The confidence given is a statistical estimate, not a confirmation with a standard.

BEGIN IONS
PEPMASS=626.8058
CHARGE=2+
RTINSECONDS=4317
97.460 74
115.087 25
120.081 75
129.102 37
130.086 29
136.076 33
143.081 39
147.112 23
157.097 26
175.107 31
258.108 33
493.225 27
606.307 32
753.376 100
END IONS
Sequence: AADEIFISDGSK [99%]
Mods: none | Formula: C54H85N13O21 | Precursor error: -1.0 ppm | Matched intensity: 72% | Source protein: Aminotransferase class I/classII large domain-containing protein (CHLRE_17g734200v5, A8IW39) | Location: 131-142 | Neutral mass: 1251.597 Da | Order not shown by the fragments: E4-I5, S8-S11
Peak identities: 115.087 -> a2, 120.081 -> imm(F), 129.102 -> y1-18, 130.086 -> y1-17, 143.081 -> b2, 147.112 -> y1, 258.108 -> b3, 493.225 -> y5, 606.307 -> y6, 753.376 -> y7

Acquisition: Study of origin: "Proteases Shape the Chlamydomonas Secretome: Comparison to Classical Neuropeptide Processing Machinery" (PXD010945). Taxonomy: Chlamydomonas reinhardtii. Experimental condition: material: soluble secretome of mating gametes; extract: SDS-PAGE gel slice, tryptic digest. The digesting enzyme was trypsin. The measurements were made on Orbitrap Fusion.